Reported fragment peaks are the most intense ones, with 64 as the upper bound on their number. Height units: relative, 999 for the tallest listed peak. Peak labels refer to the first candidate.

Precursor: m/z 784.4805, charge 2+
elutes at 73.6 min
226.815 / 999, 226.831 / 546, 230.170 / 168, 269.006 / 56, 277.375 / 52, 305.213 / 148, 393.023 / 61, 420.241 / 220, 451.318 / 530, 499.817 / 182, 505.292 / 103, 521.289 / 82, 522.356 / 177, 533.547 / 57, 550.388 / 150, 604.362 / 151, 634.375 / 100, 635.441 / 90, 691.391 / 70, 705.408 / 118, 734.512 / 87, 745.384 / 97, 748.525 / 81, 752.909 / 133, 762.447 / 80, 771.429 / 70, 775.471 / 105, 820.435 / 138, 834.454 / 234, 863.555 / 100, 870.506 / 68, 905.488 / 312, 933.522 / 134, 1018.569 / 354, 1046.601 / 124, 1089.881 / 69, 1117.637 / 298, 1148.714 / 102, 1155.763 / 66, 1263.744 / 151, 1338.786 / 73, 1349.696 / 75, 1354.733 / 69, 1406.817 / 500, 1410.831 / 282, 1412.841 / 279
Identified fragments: {"y1": 451.318, "b7": 1018.569, "b6": 905.488, "b8": 1117.637, "b5": 834.454, "b1": 420.241, "y2": 550.388, "whole tag": 305.213, "b4": 705.408, "prec-H2O++": 775.471, "y8": 1148.714, "y5": 863.555, "b3": 634.375, "y4": 734.512, "b2": 521.289}
ID: (+304.21)-DTLAEALVK(+304.21)
Est. probability: 0.99
Close rivals: none close
Theoretical neutral mass: 1566.9478 Da; Error: -0.9 ppm; Share of listed intensity explained: 36%; Bond coverage: 8 of 8; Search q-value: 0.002; Organism: Bdellovibrio bacteriovorus; Precursor neutral mass: 1566.946 Da

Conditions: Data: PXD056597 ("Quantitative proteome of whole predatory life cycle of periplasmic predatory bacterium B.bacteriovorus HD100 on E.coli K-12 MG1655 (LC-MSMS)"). In terms of species, the sample is from Bdellovibrio bacteriovorus HD100. The sample: strain: HD100 and K-12 MG1655; material: cell pellet; genotype: wild type; medium: Ca/HEPES buffer. Proteins were cut into peptides with trypsin. Acquisition instrument: Orbitrap Fusion Lumos.